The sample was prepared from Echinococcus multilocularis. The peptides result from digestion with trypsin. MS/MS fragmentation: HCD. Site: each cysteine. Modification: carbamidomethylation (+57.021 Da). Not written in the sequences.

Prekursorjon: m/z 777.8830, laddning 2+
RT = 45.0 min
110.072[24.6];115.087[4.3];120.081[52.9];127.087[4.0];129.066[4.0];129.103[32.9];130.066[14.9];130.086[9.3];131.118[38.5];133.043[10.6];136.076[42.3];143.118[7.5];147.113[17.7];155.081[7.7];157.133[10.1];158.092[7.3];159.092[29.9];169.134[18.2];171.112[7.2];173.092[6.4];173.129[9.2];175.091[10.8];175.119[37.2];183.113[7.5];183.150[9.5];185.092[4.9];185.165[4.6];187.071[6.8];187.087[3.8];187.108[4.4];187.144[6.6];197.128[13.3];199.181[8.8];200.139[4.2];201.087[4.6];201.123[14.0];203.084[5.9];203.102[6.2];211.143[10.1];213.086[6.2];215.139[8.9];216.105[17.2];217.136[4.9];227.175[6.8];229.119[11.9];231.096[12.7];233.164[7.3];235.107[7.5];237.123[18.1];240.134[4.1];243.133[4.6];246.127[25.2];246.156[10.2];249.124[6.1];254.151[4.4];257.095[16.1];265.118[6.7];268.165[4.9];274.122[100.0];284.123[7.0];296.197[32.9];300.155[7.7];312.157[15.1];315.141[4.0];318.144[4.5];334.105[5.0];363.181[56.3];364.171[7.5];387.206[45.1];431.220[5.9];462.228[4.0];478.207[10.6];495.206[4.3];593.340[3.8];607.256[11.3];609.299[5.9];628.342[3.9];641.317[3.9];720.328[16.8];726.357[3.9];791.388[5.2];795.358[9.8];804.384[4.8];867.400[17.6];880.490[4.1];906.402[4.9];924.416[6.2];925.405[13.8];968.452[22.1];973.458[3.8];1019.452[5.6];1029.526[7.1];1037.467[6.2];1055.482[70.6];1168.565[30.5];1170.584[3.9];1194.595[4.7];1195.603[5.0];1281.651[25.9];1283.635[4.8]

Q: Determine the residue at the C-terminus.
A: Arginine, written R.

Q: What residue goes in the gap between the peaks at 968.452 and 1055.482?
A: Observed difference: 87.030. Matching residue: serine (S). Residue mass: 87.032.

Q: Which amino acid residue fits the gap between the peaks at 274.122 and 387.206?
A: The step is 113.084; leucine or isoleucine (L/I) has residue mass 113.084 and matches it.

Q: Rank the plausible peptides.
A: LCLISTFIEDGMR (prob. 90%)

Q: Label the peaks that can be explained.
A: imm(F) (120.081); imm(C(cam)) (133.043); y1-NH3 (158.092); internal IS-CO (173.129); y1 (175.119); internal IS-H2O (183.113); internal LI-CO (199.181); internal IS (201.123); internal IE-CO (215.139); internal LI (227.175); internal IE (243.133); a2 (246.127); internal TF (249.124); b2 (274.122); y3 (363.181); b3 (387.206); y4 (478.207); y5 (607.256); y6 (720.328); y7 (867.400); y8 (968.452); y9-H2O (1037.467); y9 (1055.482); y10 (1168.565); y11 (1281.651)

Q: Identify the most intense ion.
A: You are looking at b2 at m/z 274.122, which corresponds to the first 2 residues (LC), charge 1+.

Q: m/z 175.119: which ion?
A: m/z: 175.119 | Ion: y1 | Description: the last residue (R), charge 1+

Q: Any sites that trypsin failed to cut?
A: No.

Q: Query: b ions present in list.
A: b2 and b3.